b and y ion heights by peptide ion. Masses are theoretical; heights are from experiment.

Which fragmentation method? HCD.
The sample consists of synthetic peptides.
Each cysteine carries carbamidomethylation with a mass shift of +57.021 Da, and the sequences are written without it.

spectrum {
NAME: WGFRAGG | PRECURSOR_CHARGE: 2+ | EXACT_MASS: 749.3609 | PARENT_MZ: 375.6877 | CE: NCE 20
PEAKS
[133.061, 19] y2
[244.108, 54] b2
[254.137, 1] y5++
[274.142, 11] b4++
[309.661, 3] b5++
[338.172, 4] b6++
[360.199, 78] y4
[391.176, 3] b3
[507.267, 269] y5
[564.289, 999] y6
[618.315, 4] b5
[675.336, 2] b6
}

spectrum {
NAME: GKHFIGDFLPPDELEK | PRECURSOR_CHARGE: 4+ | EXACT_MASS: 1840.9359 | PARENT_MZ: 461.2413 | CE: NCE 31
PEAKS
[147.113, 254] y1
[186.124, 21] b2
[276.155, 112] y2
[365.685, 37] y6++
[378.195, 275] b7++
[389.239, 148] y3
[414.211, 372] y7++
[451.730, 484] b8++
[470.251, 65] b4
[508.272, 340] b9++
[518.282, 170] y4
[556.798, 29] b10++
[583.335, 104] b5
[633.309, 237] y5
[640.357, 74] b6
[730.362, 999] y6
[755.383, 220] b7
[827.415, 408] y7
[902.452, 320] b8
[1015.536, 23] b9
}

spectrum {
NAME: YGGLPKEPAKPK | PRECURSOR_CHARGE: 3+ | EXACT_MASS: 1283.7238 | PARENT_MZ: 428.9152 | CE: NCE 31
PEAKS
[147.113, 415] y1
[221.092, 164] b2
[244.166, 568] y2
[270.679, 170] y5++
[278.114, 173] b3
[447.774, 777] y8++
[532.827, 117] y10++
[540.350, 443] y5
[561.338, 999] y11++
[669.393, 175] y6
[745.388, 133] b7
[894.541, 158] y8
}

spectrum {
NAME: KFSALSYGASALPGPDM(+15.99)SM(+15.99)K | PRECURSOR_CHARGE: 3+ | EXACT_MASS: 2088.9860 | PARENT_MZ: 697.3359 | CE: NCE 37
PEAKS
[147.113, 127] y1
[276.171, 53] b2
[294.148, 27] y2
[363.203, 28] b3
[370.651, 165] y6++
[381.180, 61] y3
[399.162, 48] y7++
[427.724, 60] b8++
[434.240, 81] b4
[447.688, 760] y8++
[463.243, 42] b9++
[506.759, 55] b10++
[528.216, 143] y4
[547.324, 254] b5
[634.356, 241] b6
[740.295, 187] y6
[797.317, 217] y7
[797.419, 131] b7
[854.441, 309] b8
[894.370, 999] y8
[925.478, 236] b9
[1012.510, 217] b10
[1083.547, 340] b11
[1196.631, 50] b12
}

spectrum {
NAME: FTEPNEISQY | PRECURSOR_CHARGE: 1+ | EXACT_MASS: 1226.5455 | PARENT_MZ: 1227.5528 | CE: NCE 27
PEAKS
[182.081, 3] y1
[249.123, 25] b2
[310.140, 45] y2
[378.166, 52] b3
[397.172, 67] y3
[475.219, 23] b4
[510.256, 40] y4
[589.262, 76] b5
[639.298, 37] y5
[718.304, 475] b6
[753.341, 31] y6
[831.388, 542] b7
[850.394, 999] y7
[918.420, 117] b8
[979.437, 82] y8
[1046.479, 109] b9
[1080.484, 5] y9
}